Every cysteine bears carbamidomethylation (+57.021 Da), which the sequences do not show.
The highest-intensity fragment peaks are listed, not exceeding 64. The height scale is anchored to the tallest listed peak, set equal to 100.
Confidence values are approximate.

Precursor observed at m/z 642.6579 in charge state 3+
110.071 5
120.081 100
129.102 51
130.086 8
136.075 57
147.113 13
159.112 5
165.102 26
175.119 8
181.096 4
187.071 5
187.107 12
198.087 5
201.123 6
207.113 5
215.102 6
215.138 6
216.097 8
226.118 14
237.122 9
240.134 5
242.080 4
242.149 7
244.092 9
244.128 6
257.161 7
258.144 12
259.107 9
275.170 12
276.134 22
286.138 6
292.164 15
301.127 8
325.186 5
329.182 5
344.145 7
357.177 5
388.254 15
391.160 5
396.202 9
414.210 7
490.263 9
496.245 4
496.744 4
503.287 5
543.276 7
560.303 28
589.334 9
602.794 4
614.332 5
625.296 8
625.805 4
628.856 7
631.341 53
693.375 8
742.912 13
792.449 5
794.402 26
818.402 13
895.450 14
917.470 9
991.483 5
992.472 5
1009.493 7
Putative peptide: FQDKLGEVNTYAGDLQK - very high
Elemental formula: C85H132N22O29; Monoisotopic mass: 1924.9531 Da; Precursor mass error: -0.6 ppm; Protein's organism: Homo sapiens; Order taken from the database: F1-Q2, K4-E7, G13-D14
Assigned peaks: 120.08 (F immonium) | 129.10 (y1-H2O) | 130.09 (y1-NH3) | 136.08 (Y immonium) | 147.11 (y1) | 187.07 (internal GE) | 198.09 (internal NT-H2O) | 216.10 (internal NT) | 242.15 (internal LQ) | 244.09 (internal QD) | 244.13 (internal DK) | 257.16 (y2-H2O) | 258.14 (y2-NH3) | 259.11 (b2-NH3) | 275.17 (y2) | 276.13 (b2) | 286.14 (internal GEV) | 357.18 (internal DLQ) | 388.25 (y3) | 391.16 (b3) | 496.25 (y9-H2O(2+)) | 496.74 (y9-H2O(2+) 13C) | 543.28 (y5-NH3) | 560.30 (y5) | 614.33 (b5-H2O) | 631.34 (y6) | 794.40 (y7) | 818.40 (b7) | 895.45 (y8) | 917.47 (b8) | 991.48 (y9-H2O) | 992.47 (y9-NH3) | 1009.49 (y9)

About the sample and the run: The sample derives from Homo sapiens. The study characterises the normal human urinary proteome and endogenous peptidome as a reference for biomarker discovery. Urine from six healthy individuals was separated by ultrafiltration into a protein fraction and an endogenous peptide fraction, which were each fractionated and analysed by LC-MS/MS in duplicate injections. Conditions of this sample: material: urine; clinical group: healthy; extract: protein fraction (ultrafiltration retentate, digested); fraction: fraction 6; method: LC-MS/MS, Q Exactive. The experiment used HCD for fragmentation.